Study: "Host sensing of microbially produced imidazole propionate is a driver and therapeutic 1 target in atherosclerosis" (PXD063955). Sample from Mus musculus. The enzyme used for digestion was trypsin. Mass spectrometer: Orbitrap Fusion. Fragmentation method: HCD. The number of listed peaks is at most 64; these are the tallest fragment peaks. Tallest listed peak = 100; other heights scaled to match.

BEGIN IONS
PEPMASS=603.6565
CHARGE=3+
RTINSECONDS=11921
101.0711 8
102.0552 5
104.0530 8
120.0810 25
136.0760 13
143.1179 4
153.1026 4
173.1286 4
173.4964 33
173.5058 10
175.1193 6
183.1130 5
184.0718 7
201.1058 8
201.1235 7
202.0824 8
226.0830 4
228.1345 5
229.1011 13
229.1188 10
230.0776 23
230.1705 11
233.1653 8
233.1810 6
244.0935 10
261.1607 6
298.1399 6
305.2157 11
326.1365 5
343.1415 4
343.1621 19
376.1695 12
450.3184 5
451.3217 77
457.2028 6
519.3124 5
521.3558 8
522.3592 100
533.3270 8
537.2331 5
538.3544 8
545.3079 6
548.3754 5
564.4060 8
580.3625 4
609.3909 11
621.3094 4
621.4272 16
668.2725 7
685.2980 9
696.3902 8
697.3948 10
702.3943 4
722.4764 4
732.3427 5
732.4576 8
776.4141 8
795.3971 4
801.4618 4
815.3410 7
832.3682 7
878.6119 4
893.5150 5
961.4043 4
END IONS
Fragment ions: {"imm Q": 101.0711, "imm M": 104.0530, "imm F": 120.0810, "int. PM-CO": 201.1058, "int. DL-CO": 201.1235, "a2": 202.0824, "int. LN": 228.1345, "int. PM": 229.1011, "int. DL": 229.1188, "b2": 230.0776, "int. FL-CO": 233.1653, "int. DQ": 244.0935, "int. FL": 261.1607, "cleaved tag": 305.2157, "b3-NH3": 326.1365, "int. NPM": 343.1415, "b3": 343.1621, "int. PMF": 376.1695, "y1": 451.3217, "b4": 457.2028, "y2": 522.3592, "b5-NH3": 537.2331, "y3": 621.4272, "b6-NH3": 668.2725, "b6": 685.2980, "int. PMFLDQ": 732.3427, "y4-NH3": 732.4576, "b7-NH3": 815.3410, "b7": 832.3682}
Assignment: NDLNPMFLDQVAK[TMTpro]
Estimated confidence: 99%
Also possible: none close
Modifications: a TMTpro tag on K13 | Bond coverage: 8 of 12 | Observed mass: 1807.948 Da | Order not fixed by the main ion series: N1-D2, P5-M6, L8-Q10